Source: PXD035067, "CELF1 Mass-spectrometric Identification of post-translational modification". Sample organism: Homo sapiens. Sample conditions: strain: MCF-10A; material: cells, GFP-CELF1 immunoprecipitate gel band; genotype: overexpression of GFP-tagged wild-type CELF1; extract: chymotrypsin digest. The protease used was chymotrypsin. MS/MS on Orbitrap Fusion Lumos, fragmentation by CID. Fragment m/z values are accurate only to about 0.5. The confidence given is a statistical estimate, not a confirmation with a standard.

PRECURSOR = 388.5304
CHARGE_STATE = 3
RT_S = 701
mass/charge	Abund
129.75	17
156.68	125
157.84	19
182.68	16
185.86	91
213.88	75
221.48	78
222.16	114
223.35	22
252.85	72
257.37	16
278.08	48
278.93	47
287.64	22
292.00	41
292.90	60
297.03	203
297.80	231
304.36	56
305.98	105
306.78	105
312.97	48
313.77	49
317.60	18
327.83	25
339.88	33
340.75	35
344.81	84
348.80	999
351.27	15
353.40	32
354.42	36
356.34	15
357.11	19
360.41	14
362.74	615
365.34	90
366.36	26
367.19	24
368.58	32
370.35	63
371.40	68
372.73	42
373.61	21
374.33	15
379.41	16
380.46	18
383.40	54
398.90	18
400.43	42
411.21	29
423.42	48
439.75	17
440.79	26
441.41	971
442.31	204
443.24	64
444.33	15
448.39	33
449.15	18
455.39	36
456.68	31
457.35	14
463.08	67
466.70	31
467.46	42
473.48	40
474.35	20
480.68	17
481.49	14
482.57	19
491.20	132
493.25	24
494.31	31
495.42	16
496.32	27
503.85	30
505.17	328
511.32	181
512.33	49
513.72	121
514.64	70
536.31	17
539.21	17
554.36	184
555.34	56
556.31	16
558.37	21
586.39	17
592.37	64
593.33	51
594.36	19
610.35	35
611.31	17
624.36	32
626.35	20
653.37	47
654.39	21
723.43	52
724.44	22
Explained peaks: 441.41 -> y(4), 554.36 -> y(5), 653.37 -> y(6), 513.72 -> y(9)^2, 511.32 -> b(4), 610.35 -> b(5), 305.98 -> b(5)^2, 723.43 -> b(6), 505.17 -> b(9)^2, 365.34 -> b(3)-H2O, 366.36 -> b(3)-H2O iso1, 442.31 -> y(4) iso1, 512.33 -> b(4) iso1, 555.34 -> y(5) iso1, 611.31 -> b(5) iso1, 654.39 -> y(6) iso1, 724.44 -> b(6) iso1
Match: HNMKVLPGMH (confidence 99%)
Modified residues: none | Calculated monoisotopic mass: 1162.5740 Da | Matched intensity: 33% | Bonds covered: 5 of 9 | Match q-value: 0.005 | Neutral mass: 1162.569 Da | Termini: one end was not made by the enzyme | Order taken from the database: N2-K4, P7-M9